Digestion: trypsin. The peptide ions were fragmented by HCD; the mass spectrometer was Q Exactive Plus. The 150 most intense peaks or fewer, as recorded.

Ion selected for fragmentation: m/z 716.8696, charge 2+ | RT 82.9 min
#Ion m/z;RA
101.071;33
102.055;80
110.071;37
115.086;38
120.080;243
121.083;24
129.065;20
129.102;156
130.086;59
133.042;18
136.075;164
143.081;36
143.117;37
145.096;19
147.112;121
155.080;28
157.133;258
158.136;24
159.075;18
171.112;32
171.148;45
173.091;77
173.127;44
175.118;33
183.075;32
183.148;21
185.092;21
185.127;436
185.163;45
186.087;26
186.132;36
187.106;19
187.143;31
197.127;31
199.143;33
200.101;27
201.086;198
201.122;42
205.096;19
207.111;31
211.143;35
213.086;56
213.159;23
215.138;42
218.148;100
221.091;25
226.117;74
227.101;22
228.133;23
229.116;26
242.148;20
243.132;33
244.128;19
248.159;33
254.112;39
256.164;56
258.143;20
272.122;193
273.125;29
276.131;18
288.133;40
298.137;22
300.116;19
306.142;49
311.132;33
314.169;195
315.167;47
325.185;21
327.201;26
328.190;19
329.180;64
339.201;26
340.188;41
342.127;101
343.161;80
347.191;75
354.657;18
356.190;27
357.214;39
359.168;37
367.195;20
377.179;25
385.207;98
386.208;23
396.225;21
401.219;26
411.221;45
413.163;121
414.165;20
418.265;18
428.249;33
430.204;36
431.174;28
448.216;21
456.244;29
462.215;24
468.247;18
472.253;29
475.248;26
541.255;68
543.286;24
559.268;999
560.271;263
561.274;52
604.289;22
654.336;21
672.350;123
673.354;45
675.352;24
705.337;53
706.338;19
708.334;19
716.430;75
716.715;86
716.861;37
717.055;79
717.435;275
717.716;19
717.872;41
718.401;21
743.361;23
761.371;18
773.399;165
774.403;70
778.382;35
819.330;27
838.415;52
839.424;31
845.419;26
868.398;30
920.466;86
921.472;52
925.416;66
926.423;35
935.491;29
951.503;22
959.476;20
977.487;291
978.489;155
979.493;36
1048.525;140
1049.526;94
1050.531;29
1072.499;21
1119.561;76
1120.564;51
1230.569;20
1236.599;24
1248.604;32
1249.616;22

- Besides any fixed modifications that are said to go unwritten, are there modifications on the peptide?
  Negative.

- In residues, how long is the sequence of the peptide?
  It contains 14 residues.

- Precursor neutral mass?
  1431.725 Da, where the mass equals 2 times (m/z − 1.00728).

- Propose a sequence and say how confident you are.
  LAEAAGFTIPDEAK
Probability correct: 99%
Alternative assignments: none

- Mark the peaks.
  int(AG-CO) 101.071, imm(E) 102.055, int(AA-CO) 115.086, imm(F) 120.080, imm(F) iso1 121.083, int(AG) 129.065, y1-H2O 129.102, y1-NH3 130.086, int(AA) 143.081, y1 147.112, a2 157.133, a2 iso1 158.136, int(AE-H2O) 183.075, int(IP-CO) 183.148, int(PD-CO) 185.092, b2 185.127, b2 iso1 186.132, int(TI-CO) 187.143, int(TI-H2O) 197.127, int(AAG) 200.101, int(AE) 201.086, y2-NH3 201.122, int(GF) 205.096, int(IP) 211.143, int(PD) 213.086, int(TI) 215.138, y2 218.148, int(AEA-H2O) 254.112, int(AEA) 272.122, int(AEA) iso1 273.125, int(AGF) 276.131, int(GFT-H2O) 288.133, int(GFT) 306.142, b3 314.169, y3-H2O 329.180, int(PDE) 342.127, int(AEAA) 343.161, y3 347.191, a4 357.214, b4-H2O 367.195, int(AGFT) 377.179, b4 385.207, b4 iso1 386.208, int(PDEA) 413.163, int(PDEA) iso1 414.165, a5 428.249, b5 456.244, y4 462.215, y5-H2O 541.255, y5 559.268, y5 iso1 560.271, y5 iso2 561.274, y6-H2O 654.336, y6 672.350, y6 iso1 673.354, prec++ 716.861, b8-H2O 743.361, b8 761.371, y7 773.399, y7 iso1 774.403, y8 920.466, y8 iso1 921.472, y9-H2O 959.476, y9 977.487, y9 iso1 978.489, y9 iso2 979.493, y10 1048.525, y10 iso1 1049.526, y10 iso2 1050.531, y11 1119.561, y11 iso1 1120.564, y12 1248.604, y12 iso1 1249.616
Likely also present: ATFC(+57.02)NPQVASFGYTEEQAK, charge 3, m/z 716.66; its peaks: b2 173.091, y4 475.248, y5 604.289, y6 705.337, y7 868.398, y8 925.416